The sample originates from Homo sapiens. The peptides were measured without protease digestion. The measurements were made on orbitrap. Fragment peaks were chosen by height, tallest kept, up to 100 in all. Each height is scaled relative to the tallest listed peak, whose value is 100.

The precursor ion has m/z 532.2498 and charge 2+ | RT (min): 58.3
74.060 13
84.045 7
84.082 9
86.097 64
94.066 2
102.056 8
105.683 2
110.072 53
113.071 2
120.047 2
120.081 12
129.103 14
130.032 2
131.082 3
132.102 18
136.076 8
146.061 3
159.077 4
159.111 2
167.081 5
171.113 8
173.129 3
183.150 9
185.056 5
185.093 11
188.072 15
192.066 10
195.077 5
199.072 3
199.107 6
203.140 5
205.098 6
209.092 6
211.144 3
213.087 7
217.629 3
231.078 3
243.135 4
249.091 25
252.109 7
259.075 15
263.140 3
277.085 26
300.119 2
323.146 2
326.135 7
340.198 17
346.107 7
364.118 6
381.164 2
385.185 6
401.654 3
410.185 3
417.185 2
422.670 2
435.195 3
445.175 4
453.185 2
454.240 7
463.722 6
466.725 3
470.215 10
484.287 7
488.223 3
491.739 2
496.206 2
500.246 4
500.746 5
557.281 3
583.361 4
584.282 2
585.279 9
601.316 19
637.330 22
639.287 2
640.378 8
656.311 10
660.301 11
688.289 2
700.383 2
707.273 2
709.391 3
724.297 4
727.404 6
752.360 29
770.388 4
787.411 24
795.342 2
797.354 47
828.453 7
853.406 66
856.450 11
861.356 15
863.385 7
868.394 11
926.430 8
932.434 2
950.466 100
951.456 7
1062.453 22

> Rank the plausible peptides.
  M[Oxidation]ESVFNHAI [99%]

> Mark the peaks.
132.102 -> y1, 203.140 -> y2, 340.198 -> y3, 454.240 -> y4, 601.316 -> y5, 700.383 -> y6, 787.411 -> y7, 277.085 -> b2, 364.118 -> b3, 724.297 -> b6, 861.356 -> b7, 584.282 -> y5-NH3, 770.388 -> y7-NH3, 213.087 -> b2-CH4SO, 259.075 -> b2-H2O, 300.119 -> b3-CH4SO, 346.107 -> b3-H2O, 445.175 -> b4-H2O, 660.301 -> b6-CH4SO, 707.273 -> b6-NH3, 797.354 -> b7-CH4SO, 422.670 -> b7-NH3(2+), 868.394 -> b8-CH4SO, 120.047 -> a1, 249.091 -> a2, 500.246 -> p-CH4SO(2+), 323.146 -> internal-NHA, 470.215 -> internal-FNHA, 84.045 -> imm. E-H2O, 86.097 -> imm. L/I, 102.056 -> imm. E, 110.072 -> imm. H, 120.081 -> imm. F

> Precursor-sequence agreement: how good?
The error is +4.3 ppm relative to the theoretical m/z of 532.2475.

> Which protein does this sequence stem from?
Cytoplasmic FMR1-interacting protein 1 (CYFIP1, Q7L576), residues 468 to 476.